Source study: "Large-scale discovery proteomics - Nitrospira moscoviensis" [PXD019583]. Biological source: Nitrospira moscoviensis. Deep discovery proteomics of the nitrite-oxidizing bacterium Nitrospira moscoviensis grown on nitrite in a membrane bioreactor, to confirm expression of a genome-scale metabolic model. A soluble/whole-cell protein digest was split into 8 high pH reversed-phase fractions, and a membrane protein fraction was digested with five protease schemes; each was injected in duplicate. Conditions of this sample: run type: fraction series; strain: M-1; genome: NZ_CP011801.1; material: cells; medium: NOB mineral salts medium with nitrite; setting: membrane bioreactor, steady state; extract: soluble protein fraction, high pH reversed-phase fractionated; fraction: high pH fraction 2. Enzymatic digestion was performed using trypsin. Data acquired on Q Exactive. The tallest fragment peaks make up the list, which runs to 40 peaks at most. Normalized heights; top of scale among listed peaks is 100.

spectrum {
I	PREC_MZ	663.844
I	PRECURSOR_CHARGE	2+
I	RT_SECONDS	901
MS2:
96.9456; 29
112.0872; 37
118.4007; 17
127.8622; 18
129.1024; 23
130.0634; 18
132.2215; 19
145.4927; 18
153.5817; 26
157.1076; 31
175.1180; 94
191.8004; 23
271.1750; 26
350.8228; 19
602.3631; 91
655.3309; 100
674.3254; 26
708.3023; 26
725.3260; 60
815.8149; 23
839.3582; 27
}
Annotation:
175.1180 y1
602.3631 y5
725.3260 b6
157.1076 y1-H2O
271.1750 y2-NH3
708.3023 b6-NH3
655.3309 precursor-NH3++
112.0872 immonium R-NH3
Best candidate: RQNNPDNVTLR
Chance of being right: 60%
Precursor neutral mass: 1325.673 Da